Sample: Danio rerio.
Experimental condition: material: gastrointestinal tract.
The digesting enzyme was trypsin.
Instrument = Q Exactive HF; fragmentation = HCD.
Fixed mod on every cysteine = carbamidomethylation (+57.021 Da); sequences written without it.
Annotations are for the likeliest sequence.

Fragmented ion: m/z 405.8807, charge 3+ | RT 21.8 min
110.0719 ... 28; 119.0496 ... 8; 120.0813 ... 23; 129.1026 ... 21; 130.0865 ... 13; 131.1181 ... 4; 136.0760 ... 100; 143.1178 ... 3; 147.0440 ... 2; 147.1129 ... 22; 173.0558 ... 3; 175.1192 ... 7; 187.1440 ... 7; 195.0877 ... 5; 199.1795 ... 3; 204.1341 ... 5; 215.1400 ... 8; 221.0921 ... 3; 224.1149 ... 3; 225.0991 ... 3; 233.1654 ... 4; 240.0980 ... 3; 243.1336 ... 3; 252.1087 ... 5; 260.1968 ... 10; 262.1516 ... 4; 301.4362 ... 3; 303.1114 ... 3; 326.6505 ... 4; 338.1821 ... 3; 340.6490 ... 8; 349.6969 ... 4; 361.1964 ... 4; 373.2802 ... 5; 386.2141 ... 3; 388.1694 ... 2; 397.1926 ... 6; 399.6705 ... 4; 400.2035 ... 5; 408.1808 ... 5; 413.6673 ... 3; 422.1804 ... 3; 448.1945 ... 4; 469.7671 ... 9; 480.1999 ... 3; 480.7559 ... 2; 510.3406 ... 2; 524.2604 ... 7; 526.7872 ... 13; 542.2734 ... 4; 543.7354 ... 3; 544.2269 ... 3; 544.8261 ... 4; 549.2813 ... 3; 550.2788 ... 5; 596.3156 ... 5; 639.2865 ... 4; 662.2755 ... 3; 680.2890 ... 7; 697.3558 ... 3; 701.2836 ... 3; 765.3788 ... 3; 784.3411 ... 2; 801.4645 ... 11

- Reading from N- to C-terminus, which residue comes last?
  Lysine, symbol K.

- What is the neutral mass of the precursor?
  It is 1214.620 Da, since (m/z − 1.00728) × 3 gives that value.

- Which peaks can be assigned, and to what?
  110.0719: imm. H
120.0813: imm. F
129.1026: y1-H2O
130.0865: y1-NH3
136.0760: imm. Y
147.1129: y1
187.1440: y3^2
195.0877: int GH
221.0921: b2
225.0991: int SH
252.1087: int GGH
260.1968: y2
338.1821: int SHI
373.2802: y3
400.2035: p-NH3^3
422.1804: b8^2
469.7671: y8^2
510.3406: y4
526.7872: y10^2
801.4645: y7

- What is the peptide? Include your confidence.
  YGGHGFSHILK, probability 99%

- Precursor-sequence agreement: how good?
  Taking 405.8805 as the calculated m/z, the error equals +0.5 ppm.

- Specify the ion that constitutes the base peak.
  The identity of the m/z 136.0760 peak is imm. Y: the immonium ion of tyrosine.

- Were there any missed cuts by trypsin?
  Missed sites: 0.

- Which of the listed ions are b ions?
  b2 and b8.